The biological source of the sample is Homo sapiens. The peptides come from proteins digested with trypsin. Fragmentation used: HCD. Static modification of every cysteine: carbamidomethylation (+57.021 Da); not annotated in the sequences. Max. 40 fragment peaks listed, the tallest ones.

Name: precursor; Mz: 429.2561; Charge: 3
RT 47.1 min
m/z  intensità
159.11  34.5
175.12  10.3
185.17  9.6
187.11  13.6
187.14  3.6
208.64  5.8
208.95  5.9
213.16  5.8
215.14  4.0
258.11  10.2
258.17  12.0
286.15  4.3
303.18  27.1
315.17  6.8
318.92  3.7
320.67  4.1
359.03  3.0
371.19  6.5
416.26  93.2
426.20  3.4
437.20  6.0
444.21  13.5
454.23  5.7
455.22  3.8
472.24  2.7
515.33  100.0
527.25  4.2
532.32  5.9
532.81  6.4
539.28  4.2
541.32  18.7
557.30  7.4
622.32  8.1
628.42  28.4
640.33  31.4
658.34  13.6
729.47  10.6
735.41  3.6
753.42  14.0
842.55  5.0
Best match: SVQELTIVLQR
Probability: 0.99
Other contenders: none
Elemental formula: C56H100N16O18; Precursor error: +4.9 ppm; From protein: Roquin-2 (RC3H2, Q9HBD1); Location: 330-340; Organism: Homo sapiens; Measured neutral mass: 1284.746 Da; Stretches of unproven order: S1-V2
Annotated peaks:
175.12	y1
303.18	y2
416.26	y3
208.64	y3++
515.33	y4
258.17	y4++
628.42	y5
729.47	y6
842.55	y7
187.11	b2
315.17	b3
444.21	b4
557.30	b5
658.34	b6
286.15	y2-NH3
541.32	y9-H2O++
426.20	b4-H2O
539.28	b5-H2O
640.33	b6-H2O
753.42	b7-H2O
159.11	a2
185.17	int(IV-CO)
187.14	int(LT-CO)
213.16	int(IV)
215.14	int(LT)
258.11	int(QE)
371.19	int(QEL)
472.24	int(QELT)